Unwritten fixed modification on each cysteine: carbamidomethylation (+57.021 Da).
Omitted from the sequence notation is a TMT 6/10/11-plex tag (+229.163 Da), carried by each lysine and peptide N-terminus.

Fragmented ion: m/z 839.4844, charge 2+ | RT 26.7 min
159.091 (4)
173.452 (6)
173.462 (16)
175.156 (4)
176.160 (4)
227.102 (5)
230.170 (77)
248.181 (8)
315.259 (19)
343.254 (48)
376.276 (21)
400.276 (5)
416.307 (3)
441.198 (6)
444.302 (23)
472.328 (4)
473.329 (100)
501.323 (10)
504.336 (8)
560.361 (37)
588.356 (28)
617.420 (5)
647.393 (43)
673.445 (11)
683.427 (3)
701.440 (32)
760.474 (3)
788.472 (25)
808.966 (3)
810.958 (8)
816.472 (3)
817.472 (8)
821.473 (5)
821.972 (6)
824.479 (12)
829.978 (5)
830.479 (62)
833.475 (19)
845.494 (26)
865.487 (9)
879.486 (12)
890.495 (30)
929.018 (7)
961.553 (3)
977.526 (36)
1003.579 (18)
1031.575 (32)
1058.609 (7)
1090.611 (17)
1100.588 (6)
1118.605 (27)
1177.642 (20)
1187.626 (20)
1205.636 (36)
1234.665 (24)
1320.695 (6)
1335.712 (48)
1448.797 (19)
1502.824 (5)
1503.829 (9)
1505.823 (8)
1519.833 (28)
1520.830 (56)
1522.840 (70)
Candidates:
- LTGSLSGWSSPK - 99%
PTMs: only the fixed ones
Chemical formula: C70[13C]8H126N16[15N]2O22
Precursor error: +2.3 ppm
Cleavages seen: 11 of 11
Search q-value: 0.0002
Protein: Aconitate hydratase, mitochondrial (ACO2, Q99798)
Protein positions: 234-245
Protein's organism: Homo sapiens
Neutral mass: 1676.954 Da
Order taken from the database: none
Fragment assignments:
159.091  Imm-W
230.170  cleaved tag
315.259  a1
343.254  b1
376.276  y1
416.307  a2
444.302  b2
473.329  y2
501.323  b3
560.361  y3
588.356  b4
647.393  y4
673.445  a5
683.427  b5-H2O
701.440  b5
760.474  a6
788.472  b6
830.479  parent-H2O(2+)
833.475  y5
845.494  b7
890.495  y6
977.526  y7
1003.579  a8
1031.575  b8
1090.611  y8
1100.588  b9-H2O
1118.605  b9
1177.642  y9
1187.626  b10-H2O
1205.636  b10
1234.665  y10
1335.712  y11

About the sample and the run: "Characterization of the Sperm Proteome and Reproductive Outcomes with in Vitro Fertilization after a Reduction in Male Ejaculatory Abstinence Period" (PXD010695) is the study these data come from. The sample is from Homo sapiens. The sample was digested using trypsin. Instrument: Orbitrap Fusion, HCD.